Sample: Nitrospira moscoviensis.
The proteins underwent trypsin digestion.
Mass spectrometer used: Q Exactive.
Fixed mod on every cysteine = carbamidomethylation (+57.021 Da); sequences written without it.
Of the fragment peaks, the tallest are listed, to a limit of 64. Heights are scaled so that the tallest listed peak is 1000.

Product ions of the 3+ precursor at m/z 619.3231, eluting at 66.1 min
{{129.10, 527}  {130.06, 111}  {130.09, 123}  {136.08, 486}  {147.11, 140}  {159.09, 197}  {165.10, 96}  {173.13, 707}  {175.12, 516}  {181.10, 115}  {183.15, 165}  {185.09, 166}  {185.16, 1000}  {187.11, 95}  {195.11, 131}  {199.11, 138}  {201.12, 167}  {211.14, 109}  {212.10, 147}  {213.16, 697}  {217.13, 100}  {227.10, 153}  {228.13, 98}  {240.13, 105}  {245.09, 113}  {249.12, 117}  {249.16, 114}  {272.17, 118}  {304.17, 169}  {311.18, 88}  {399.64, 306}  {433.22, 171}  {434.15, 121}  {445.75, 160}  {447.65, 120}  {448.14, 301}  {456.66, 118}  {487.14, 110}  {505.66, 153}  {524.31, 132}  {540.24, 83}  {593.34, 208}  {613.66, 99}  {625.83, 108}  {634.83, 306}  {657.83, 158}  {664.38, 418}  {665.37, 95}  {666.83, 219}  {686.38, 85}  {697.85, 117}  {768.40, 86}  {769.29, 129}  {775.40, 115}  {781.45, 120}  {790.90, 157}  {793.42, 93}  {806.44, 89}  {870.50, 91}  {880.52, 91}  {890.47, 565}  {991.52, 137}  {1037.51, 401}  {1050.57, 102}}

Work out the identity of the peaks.
175.12 y1, 185.16 a2, 213.16 b2, 524.31 b5, 540.24 internal-PPPM[Oxidation]T, 593.34 y5, 634.83 y12-64^2, 657.83 y12-18^2, 664.38 y6, 666.83 y12^2, 775.40 y7-18, 793.42 y7, 890.47 y8, 991.52 y9

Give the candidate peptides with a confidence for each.
VLVDPPPM[Oxidation]TPEAGTFIR
Confidence: 0.99

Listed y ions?
y1, y5, y6, y7, y8, y9 and y12.

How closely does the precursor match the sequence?
With a calculated m/z of 619.3256, the error comes to -4.0 ppm.

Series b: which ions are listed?
b2 and b5.